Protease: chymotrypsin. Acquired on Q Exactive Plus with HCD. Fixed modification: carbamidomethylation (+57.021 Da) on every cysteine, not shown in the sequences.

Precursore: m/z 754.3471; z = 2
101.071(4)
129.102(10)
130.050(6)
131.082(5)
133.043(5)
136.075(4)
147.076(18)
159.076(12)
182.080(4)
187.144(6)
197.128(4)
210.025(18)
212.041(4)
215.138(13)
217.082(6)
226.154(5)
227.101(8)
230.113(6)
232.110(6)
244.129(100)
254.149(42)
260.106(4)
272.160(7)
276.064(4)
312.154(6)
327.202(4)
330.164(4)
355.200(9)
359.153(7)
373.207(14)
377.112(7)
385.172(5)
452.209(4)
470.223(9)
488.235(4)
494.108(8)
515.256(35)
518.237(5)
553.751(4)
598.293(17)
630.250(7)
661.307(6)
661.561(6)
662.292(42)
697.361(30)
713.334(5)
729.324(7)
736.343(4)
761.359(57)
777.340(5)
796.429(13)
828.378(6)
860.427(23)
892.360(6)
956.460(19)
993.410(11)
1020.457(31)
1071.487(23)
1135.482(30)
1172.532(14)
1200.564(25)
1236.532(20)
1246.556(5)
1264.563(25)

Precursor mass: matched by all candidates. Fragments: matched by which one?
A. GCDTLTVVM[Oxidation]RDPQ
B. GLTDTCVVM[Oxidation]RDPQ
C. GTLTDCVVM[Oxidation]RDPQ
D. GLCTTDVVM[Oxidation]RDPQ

Option C, GTLTDCVVM[Oxidation]RDPQ.

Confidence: 0.99
Peak annotations:
- 244.129: y(2)
- 761.359: y(6)
- 254.149: b(3)-H2O
- 662.292: y(5)
- 515.256: y(4)
- 1020.457: y(8)
- 1135.482: y(9)
- 697.361: y(6)-CH4SO
- 1264.563: b(11)
- 1200.564: b(11)-CH4SO
- 860.427: y(7)
- 1071.487: y(9)-CH4SO
- 1236.532: y(10)
- 956.460: y(8)-CH4SO
- 147.076: y(1)
- 598.293: y(5)-CH4SO
- 373.207: b(4)
- 1172.532: y(10)-CH4SO
- 796.429: y(7)-CH4SO
- 215.138: internal TL
- 159.076: b(2)
- 470.223: b(5)-H2O
- 355.200: b(4)-H2O
- 227.101: y(2)-NH3
- 630.250: b(6)-H2O
- 272.160: b(3)
- 377.112: internal TDC
- 359.153: y(3)
- 729.324: b(7)-H2O
- 187.144: internal TL-CO
- 217.082: internal TD
- 130.050: y(1)-NH3
- 232.110: internal CV-CO
- 312.154: internal LTD-H2O
- 133.043: imm(C(cam))
- 131.082: a(2)
- 1246.556: b(11)-H2O
- 518.237: internal VM[Oxidation]RD
- 488.235: b(5)
- 330.164: internal LTD
- 197.128: internal TL-H2O
- 276.064: internal DC
- 101.071: imm(Q)
- 260.106: internal CV